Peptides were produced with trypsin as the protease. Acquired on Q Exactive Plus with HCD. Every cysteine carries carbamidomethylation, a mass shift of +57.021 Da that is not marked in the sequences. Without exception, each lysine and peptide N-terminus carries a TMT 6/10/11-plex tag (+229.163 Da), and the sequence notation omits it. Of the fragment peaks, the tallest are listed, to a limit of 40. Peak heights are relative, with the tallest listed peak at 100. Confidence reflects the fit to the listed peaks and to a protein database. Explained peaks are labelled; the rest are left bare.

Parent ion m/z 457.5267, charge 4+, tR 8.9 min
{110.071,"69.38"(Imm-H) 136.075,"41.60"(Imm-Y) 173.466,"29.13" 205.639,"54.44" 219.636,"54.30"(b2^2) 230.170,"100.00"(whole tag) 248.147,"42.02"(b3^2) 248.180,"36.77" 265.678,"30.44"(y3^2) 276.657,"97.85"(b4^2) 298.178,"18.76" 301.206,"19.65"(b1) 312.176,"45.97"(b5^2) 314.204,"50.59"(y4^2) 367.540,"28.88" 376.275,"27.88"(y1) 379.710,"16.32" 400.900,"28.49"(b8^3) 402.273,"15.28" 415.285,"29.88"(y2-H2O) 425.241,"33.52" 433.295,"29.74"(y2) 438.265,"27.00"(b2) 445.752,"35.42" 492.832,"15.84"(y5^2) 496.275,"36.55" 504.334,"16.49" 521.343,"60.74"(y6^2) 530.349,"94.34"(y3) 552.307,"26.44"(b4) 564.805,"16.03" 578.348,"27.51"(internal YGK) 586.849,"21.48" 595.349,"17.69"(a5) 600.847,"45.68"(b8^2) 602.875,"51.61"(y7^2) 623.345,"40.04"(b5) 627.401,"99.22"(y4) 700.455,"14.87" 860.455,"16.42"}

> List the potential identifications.
AHGGAYGKPPGK
Assignment confidence: 99%
Other possibilities: none found

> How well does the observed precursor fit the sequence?
Calculated m/z: 457.5266; error: +0.3 ppm.

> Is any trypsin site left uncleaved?
There are none.

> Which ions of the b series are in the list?
b1, b2, b3, b4, b5 and b8.

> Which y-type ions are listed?
y1, y2, y3, y4, y5, y6 and y7.